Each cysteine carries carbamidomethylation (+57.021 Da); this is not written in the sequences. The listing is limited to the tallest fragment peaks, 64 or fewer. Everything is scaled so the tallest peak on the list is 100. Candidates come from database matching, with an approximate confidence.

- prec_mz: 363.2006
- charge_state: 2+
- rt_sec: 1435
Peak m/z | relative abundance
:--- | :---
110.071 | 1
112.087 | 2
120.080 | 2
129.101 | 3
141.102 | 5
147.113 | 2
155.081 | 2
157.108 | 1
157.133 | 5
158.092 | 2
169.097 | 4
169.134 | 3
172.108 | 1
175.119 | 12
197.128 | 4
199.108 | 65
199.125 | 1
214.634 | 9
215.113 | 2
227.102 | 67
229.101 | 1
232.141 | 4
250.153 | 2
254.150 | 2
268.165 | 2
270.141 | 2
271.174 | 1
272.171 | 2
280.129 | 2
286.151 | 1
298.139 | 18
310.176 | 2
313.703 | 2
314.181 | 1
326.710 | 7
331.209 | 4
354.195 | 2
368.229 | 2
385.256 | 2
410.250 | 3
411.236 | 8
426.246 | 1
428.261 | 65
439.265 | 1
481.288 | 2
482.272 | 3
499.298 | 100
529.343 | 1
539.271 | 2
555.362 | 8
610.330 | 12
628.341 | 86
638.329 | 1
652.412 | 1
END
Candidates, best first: {"PEAPVGR": 0.99}
PTMs: none; Calculated mass: 724.3868 Da; Precursor error: -0.2 ppm; Peptide ends: one end was not made by the enzyme; Stretches of unproven order: none
Identified fragments: 175.119 [y1], 232.141 [y2], 331.209 [y3], 428.261 [y4], 214.634 [y4++], 499.298 [y5], 250.153 [y5++], 628.341 [y6], 227.102 [b2], 298.139 [b3], 157.108 [y1-H2O], 158.092 [y1-NH3], 215.113 [y2-NH3], 314.181 [y3-NH3], 410.250 [y4-H2O], 411.236 [y4-NH3], 482.272 [y5-NH3], 610.330 [y6-H2O], 280.129 [b3-H2O], 199.108 [a2], 270.141 [a3], 354.195 [prec-H2O++], 141.102 [int(AP-CO)], 169.097 [int(AP)], 169.134 [int(PV-CO)], 197.128 [int(PV)], 254.150 [int(PVG)], 268.165 [int(APV)], 112.087 [R-NH3 immonium]

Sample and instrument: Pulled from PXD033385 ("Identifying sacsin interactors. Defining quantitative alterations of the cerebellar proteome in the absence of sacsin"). Organisms in this study: Homo sapiens and Mus musculus. Conditions of this sample: strain: C57BL/6; material: cerebellum; genotype: Sacs knockout; extract: whole tissue lysate (8 M urea); method: Orbitrap Exploris 480. Digestion of the proteins employed trypsin. Spectra were acquired by HCD fragmentation.